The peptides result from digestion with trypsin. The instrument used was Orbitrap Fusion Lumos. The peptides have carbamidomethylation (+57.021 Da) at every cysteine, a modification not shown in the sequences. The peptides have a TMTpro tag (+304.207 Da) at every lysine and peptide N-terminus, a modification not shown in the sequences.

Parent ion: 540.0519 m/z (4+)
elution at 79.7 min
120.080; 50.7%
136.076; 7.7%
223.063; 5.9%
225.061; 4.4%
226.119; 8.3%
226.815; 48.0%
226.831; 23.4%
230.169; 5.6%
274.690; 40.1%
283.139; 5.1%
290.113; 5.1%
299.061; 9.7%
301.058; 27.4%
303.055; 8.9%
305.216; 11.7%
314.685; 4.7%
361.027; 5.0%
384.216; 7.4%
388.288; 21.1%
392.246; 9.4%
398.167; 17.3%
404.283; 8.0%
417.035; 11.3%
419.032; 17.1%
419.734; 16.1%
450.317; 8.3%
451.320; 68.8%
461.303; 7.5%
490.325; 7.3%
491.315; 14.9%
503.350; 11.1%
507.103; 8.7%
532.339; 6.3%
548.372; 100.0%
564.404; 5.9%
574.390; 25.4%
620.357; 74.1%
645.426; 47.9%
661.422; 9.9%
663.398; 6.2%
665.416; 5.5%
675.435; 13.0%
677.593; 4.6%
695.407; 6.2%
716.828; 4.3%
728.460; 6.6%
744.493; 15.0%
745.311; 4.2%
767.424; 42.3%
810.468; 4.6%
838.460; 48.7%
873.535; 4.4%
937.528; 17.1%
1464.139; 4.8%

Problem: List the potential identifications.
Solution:
1. SVEFAVFAGPANDPK - 99%

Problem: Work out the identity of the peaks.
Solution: 451.320 y1 | 548.372 y2 | 274.690 y2++ | 663.398 y3 | 392.246 b1 | 491.315 b2 | 620.357 b3 | 767.424 b4 | 838.460 b5 | 937.528 b6 | 810.468 a5 | 226.119 internal AGP | 283.139 internal PAN | 398.167 internal PAND | 120.080 imm(F) | 305.216 intact tag

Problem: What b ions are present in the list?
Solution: b1, b2, b3, b4, b5 and b6.

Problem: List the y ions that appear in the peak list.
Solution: y1, y2 and y3.

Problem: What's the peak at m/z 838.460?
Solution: The signal at m/z 838.460 corresponds to b5, namely the first 5 residues (SVEFA), charge 1+.